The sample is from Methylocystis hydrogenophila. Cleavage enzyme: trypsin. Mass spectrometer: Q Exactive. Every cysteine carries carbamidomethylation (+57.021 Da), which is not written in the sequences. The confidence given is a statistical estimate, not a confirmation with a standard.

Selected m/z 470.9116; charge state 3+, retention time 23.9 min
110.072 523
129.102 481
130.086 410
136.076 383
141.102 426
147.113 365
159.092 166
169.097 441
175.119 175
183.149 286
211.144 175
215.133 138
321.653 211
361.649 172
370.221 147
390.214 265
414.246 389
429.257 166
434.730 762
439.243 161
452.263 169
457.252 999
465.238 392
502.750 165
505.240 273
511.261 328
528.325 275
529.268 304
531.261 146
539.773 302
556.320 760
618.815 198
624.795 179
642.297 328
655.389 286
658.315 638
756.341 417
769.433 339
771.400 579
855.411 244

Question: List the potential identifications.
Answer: {"RVNSVVNHDGWK": 0.99}

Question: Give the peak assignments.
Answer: 147.113 is y(1), 390.214 is y(3), 505.240 is y(4), 642.297 is y(5), 321.653 is y(5)++, 756.341 is y(6), 855.411 is y(7), 370.221 is b(3), 457.252 is b(4), 556.320 is b(5), 655.389 is b(6), 769.433 is b(7), 511.261 is b(9)++, 539.773 is b(10)++, 129.102 is y(1)-H2O, 130.086 is y(1)-NH3, 618.815 is y(11)-H2O++, 439.243 is b(4)-H2O, 502.750 is b(9)-NH3++, 531.261 is b(10)-NH3++, 429.257 is a(4), 528.325 is a(5), 465.238 is p-NH3+++, 110.072 is imm(H), 159.092 is imm(W)

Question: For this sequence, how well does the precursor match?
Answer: Calculated m/z: 470.9127; error: -2.4 ppm.